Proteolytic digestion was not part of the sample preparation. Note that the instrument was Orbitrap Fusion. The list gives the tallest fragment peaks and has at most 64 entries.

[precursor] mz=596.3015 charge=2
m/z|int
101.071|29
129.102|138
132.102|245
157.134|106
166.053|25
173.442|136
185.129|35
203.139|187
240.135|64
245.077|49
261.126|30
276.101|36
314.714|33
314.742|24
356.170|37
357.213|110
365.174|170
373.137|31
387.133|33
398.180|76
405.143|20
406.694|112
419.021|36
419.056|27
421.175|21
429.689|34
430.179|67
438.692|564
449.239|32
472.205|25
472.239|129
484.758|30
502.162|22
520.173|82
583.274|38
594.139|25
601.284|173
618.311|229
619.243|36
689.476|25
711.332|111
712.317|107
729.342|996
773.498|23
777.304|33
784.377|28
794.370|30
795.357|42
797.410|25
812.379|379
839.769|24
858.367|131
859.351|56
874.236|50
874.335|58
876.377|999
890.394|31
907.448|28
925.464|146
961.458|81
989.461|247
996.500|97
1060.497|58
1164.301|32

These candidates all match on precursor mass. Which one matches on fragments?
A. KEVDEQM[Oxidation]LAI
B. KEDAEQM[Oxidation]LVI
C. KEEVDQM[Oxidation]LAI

KEVDEQM[Oxidation]LAI, candidate A.

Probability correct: 99%
Ions assigned: 101.071 immonium Q | 132.102 y1 | 185.129 y2-H2O | 203.139 y2 | 240.135 b2-H2O | 245.077 DE internal | 261.126 M[Oxidation]L internal | 276.101 QM[Oxidation] internal | 356.170 b6-H2O++ | 357.213 b3 | 365.174 b6++ | 373.137 DEQ internal | 387.133 EQM[Oxidation]-H2O internal | 405.143 EQM[Oxidation] internal | 429.689 b7-H2O++ | 430.179 b7-NH3++ | 438.692 b7++ | 472.205 VDEQ internal | 472.239 b4 | 520.173 DEQM[Oxidation] internal | 583.274 b5-H2O | 601.284 b5 | 711.332 b6-H2O | 712.317 b6-NH3 | 729.342 b6 | 812.379 b7-CH4SO | 858.367 b7-H2O | 859.351 b7-NH3 | 876.377 b7 | 925.464 b8-CH4SO | 989.461 b8 | 996.500 b9-CH4SO | 1060.497 b9